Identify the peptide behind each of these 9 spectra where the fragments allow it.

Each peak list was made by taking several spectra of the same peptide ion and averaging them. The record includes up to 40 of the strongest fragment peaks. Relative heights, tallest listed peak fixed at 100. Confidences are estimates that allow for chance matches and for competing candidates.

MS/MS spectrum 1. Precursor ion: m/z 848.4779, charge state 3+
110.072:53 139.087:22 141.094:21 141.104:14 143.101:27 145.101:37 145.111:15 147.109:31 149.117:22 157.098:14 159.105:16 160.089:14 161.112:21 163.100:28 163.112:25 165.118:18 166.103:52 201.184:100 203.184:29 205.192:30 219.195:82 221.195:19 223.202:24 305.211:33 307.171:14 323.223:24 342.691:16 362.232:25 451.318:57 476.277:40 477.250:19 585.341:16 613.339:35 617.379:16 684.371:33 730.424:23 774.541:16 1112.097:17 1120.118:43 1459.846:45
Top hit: [iTRAQ8plex]-GNHAWTLPEESSRPIIK[iTRAQ8plex], 99%
Fragment ions:
451.318,y1
110.072,H immonium
1459.846,y10
476.277,b2
613.339,b3
684.371,b4
305.211,intact tag
362.232,b1
730.424,y10++
477.250,b6-H2O++
342.691,b4++
617.379,y8++
774.541,y4
585.341,a3
307.171,b3++

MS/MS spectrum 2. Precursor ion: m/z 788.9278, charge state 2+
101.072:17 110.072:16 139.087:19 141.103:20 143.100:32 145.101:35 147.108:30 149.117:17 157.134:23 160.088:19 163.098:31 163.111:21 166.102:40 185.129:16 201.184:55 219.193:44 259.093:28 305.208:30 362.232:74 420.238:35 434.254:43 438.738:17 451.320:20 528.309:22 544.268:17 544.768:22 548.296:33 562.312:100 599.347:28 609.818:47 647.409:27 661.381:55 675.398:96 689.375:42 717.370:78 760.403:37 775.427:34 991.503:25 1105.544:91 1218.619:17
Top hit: [iTRAQ8plex]-DAGINTDNIVALG, 99%
Fragment ions:
1105.544,b8
661.381,b4
420.238,b1
775.427,b5
548.296,b3
305.208,intact tag
991.503,b7
1218.619,b9

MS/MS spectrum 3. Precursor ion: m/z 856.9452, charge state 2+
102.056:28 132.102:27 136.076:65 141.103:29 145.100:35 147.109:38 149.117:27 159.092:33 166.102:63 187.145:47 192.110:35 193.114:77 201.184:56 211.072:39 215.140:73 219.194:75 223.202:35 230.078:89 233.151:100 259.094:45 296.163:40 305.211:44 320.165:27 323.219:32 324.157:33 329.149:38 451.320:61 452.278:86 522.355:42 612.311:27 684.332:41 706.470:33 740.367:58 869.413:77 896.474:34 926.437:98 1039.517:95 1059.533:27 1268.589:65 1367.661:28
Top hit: [iTRAQ8plex]-FC[Carbamidomethyl]GAEGLNN[Deamidated]VITL, 70%; or [iTRAQ8plex]-FC[Carbamidomethyl]GAEGLN[Deamidated]NVITL, 30%
The fragments leave the site open.
Fragment ions under the best match:
233.151,y2
926.437,b6
1039.517,b7
452.278,b1
869.413,b5
215.140,y2-H2O
1268.589,b9
740.367,b4
305.211,intact tag
329.149,internal NN[Deamidated]V
1367.661,b10
102.056,E immonium
612.311,b2
132.102,y1

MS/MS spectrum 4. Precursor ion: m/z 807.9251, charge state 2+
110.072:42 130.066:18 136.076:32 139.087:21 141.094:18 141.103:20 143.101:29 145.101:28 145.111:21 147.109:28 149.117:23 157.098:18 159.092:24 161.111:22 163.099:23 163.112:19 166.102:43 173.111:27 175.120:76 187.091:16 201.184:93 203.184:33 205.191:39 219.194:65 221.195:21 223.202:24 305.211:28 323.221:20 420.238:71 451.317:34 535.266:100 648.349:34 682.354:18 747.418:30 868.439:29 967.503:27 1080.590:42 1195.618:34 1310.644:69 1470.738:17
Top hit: [iTRAQ8plex]-DDIVWTYSGVR, 99%
Fragment ions:
535.266,b2
175.120,y1
420.238,b1
1080.590,y9
648.349,b3
1195.618,y10
136.076,Y immonium
747.418,b4
868.439,y7
305.211,intact tag
967.503,y8
159.092,W immonium
682.354,y6

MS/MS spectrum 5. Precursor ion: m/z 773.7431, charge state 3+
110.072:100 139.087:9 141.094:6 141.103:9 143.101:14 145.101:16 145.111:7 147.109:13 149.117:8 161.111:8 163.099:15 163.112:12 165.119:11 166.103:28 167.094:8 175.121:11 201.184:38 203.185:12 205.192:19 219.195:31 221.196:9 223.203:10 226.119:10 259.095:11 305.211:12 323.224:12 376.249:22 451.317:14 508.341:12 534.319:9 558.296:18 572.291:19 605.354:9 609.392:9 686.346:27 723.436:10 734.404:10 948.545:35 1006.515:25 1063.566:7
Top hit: [iTRAQ8plex]-ASAAESAGGHLDPQNTGK[iTRAQ8plex], 99%
Fragment ions:
110.072,H immonium
948.545,y6
686.346,b12++
1006.515,b9
376.249,b1
572.291,b10++
451.317,y1
508.341,y2
305.211,intact tag
723.436,y4
226.119,internal PQ
734.404,b5
605.354,b4
609.392,y3
534.319,b3
1063.566,y7

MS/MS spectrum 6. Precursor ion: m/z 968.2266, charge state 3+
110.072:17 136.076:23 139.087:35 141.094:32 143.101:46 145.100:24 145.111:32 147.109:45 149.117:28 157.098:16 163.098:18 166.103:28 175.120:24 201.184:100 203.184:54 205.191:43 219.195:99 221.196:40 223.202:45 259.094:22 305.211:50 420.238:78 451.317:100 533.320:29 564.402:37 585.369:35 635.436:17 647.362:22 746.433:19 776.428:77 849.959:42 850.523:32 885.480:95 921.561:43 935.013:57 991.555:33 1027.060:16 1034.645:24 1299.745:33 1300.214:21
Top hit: [iTRAQ8plex]-DLNVK[iTRAQ8plex]EEDFAVLATNALK[iTRAQ8plex], 99%
Fragment ions:
451.317,y1
885.480,b10++
420.238,b1
776.428,b8++
935.013,b11++
305.211,intact tag
921.561,y6
849.959,b9++
564.402,y2
991.555,b12++
850.523,y5
533.320,b2
1034.645,y7
259.094,internal EE
647.362,b3
746.433,b4
635.436,y3
1027.060,b13++

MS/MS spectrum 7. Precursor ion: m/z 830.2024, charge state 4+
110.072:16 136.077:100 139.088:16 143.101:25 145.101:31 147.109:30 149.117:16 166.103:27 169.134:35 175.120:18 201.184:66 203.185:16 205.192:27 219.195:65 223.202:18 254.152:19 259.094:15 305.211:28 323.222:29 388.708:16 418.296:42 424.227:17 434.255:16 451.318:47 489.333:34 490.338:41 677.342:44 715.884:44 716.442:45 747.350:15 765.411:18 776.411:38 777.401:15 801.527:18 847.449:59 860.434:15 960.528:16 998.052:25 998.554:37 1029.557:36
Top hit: [iTRAQ8plex]-EGADVAISYLPVEEEDAQDVK[iTRAQ8plex]K[iTRAQ8plex], 90%
Fragment ions:
136.077,Y immonium
847.449,b6
451.318,y1
677.342,b4
776.411,b5
998.554,y12++ iso1
1029.557,b8-H2O
305.211,intact tag
998.052,y12++
960.528,b7
434.255,b1
777.401,b5 iso1

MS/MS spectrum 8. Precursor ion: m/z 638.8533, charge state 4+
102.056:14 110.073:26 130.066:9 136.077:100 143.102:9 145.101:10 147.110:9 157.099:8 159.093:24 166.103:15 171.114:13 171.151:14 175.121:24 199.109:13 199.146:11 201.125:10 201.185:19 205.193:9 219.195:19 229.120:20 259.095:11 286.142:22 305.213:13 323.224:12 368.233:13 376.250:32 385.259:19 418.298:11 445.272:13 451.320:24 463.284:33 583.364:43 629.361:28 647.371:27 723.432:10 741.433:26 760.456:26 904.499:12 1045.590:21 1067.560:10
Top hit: [iTRAQ8plex]-ASPSLLDGIVVEYYGTPTPLR, 99%
Fragment ions:
136.077,Y immonium
583.364,y5
463.284,b2
376.250,b1
629.361,b4-H2O
647.371,b4
741.433,y7
760.456,b5
175.121,y1
286.142,internal LDG
1045.590,b8
229.120,internal LD
385.259,y3
171.151,internal VV-CO
102.056,E immonium
199.109,internal TP
368.233,y3-NH3
445.272,b2-H2O
305.213,intact tag
171.114,internal GI
904.499,y8
199.146,internal VV
1067.560,y9
201.125,internal SL

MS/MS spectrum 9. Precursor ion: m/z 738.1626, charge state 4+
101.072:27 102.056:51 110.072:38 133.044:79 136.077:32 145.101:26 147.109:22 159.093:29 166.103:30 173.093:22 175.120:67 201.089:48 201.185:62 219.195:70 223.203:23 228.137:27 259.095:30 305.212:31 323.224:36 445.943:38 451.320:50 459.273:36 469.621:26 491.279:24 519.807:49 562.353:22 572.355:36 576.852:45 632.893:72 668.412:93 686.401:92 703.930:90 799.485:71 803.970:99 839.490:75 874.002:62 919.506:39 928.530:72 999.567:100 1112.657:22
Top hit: [iTRAQ8plex]-ADDK[iTRAQ8plex]LIAAAEAC[Carbamidomethyl]IAELNLNAVR, 99%
Fragment ions:
999.567,y9
803.970,b10++
668.412,b7++
686.401,y6
703.930,b8++
133.044,C(cam) immonium
839.490,b11++
632.893,b6++
928.530,y8
799.485,y7
175.120,y1
102.056,E immonium
519.807,b4++
201.089,internal AE
919.506,b12++
459.273,y4
572.355,y5
305.212,intact tag
228.137,internal LN
491.279,b2
1112.657,y10
173.093,internal AE-CO

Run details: The sample material stems from Escherichia coli. Ions fragmented via HCD.